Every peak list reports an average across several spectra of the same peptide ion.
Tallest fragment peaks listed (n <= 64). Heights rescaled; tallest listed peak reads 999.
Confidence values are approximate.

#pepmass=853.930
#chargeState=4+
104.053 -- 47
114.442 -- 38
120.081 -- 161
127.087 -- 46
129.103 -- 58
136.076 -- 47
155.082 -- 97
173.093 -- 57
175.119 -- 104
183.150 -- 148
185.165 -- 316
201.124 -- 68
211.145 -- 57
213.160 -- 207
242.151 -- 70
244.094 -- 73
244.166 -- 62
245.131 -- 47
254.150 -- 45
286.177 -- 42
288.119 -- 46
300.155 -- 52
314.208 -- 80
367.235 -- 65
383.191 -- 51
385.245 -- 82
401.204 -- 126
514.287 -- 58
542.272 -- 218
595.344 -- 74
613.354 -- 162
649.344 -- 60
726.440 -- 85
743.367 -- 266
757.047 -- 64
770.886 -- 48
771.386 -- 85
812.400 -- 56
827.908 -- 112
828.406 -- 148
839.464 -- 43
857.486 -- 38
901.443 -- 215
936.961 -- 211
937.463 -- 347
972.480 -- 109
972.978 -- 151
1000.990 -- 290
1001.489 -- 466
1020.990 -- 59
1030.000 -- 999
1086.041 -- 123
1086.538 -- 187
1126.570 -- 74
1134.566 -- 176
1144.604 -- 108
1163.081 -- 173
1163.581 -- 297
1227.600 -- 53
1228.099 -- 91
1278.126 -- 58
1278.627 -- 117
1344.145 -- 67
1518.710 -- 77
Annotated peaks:
ion	m/z
y1	175.119
y4	542.272
y13^2	771.386
y14^2	828.406
y16^2	937.463
y17^2	972.978
y18^2	1001.489
y19^2	1030.000
y20^2	1086.538
y21^3	757.047
y22^2	1163.581
y23^2	1228.099
y24^2	1278.627
y25^2	1344.145
y27^3	972.480
b2	213.160
b3	314.208
b4	385.245
b6	613.354
b7	726.440
b8	857.486
b11	1144.604
y10-17	1134.566
y19-18^2	1020.990
b4-18	367.235
b6-18	595.344
b8-18	839.464
b11-18	1126.570
b25-17^2	1278.126
a2	185.165
internal GP-28	127.087
internal GP	155.082
internal TA	173.093
internal PL-28	183.150
internal VT	201.124
internal PL	211.145
internal NE	244.094
internal IM	245.131
internal TAL	286.177
internal TEG	288.119
internal ALD	300.155
internal TALD	401.204
imm. M	104.053
imm. F	120.081
imm. Y	136.076
Potential peptides: {"IVTALDIMTEGPLGGAAFNNEFGRPALN[Deamidated]GYFR": "60%", "IVTALDIMTEGPLGGAAFN[Deamidated]NEFGRPALNGYFR": "20%", "IVTALDIMTEGPLGGAAFNN[Deamidated]EFGRPALNGYFR": "15%"}
The peaks do not settle the modification site.
Protein match: Phosphoribosylformylglycinamidine synthase (purL, P15254)
Residues: 359-390

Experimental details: Sample: Escherichia coli. MS/MS fragmentation: HCD.